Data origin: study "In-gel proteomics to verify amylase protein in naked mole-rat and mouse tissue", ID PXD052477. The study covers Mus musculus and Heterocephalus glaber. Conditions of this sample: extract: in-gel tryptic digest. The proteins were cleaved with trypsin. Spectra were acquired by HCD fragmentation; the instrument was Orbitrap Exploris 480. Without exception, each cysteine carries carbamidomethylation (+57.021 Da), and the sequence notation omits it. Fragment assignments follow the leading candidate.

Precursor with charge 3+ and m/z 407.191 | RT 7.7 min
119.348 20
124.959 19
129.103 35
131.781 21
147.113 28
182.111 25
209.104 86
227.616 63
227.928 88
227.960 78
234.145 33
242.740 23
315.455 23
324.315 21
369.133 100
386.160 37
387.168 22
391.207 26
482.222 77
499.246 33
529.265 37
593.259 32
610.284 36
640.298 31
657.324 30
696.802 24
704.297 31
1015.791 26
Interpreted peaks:
147.113  y1 +K
234.145  y2 +S
209.104  b2 +AH
369.133  b3 +C
482.222  b4 +I
610.284  b5 +Q
129.103  y1-H2O
593.259  b5-NH3
Plausible peptides:
#1 AHCIQQM(ox)TSK 99%
Monoisotopic mass: 1218.5485 Da
Bonds covered: 6 of 9
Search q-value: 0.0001